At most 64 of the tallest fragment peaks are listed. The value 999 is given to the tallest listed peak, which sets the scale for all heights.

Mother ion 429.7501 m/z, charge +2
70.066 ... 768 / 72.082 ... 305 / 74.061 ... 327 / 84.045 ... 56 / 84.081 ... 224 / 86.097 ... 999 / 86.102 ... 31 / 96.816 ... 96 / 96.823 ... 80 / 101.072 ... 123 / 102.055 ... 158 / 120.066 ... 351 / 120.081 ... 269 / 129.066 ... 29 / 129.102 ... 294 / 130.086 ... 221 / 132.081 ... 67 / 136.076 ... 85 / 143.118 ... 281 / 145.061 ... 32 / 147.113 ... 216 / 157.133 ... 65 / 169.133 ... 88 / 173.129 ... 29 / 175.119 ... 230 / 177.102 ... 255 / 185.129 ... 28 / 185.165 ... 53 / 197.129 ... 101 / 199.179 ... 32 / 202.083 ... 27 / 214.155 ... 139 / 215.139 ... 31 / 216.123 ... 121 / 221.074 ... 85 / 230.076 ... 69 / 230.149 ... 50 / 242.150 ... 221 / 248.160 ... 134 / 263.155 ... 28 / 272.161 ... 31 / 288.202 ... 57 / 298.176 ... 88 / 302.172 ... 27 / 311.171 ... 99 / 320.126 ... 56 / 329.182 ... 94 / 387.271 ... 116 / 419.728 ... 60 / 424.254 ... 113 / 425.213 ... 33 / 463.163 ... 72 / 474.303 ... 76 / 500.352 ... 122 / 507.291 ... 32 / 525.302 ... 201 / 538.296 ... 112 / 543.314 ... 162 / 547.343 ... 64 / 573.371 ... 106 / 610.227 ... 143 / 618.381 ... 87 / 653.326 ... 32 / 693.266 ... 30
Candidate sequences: {"(+57.02)-IASITPVT": "very low"}
Annotated peaks: 70.066 imm P, 72.082 imm V, 74.061 imm T, 86.097 imm L/I, 102.055 y1-H2O, 120.066 y1, 143.118 a1, 169.133 internal PV-CO, 197.129 internal PV, 214.155 a2, 215.139 internal IT, 242.150 b2, 272.161 internal ASI, 298.176 y3-H2O, 302.172 internal SIT, 311.171 b3-H2O, 329.182 b3, 424.254 b4-H2O, 525.302 b5-H2O, 543.314 b5

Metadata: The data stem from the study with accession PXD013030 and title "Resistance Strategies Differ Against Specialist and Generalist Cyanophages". Peptides were produced with trypsin as the protease. Acquired on Q Exactive with HCD.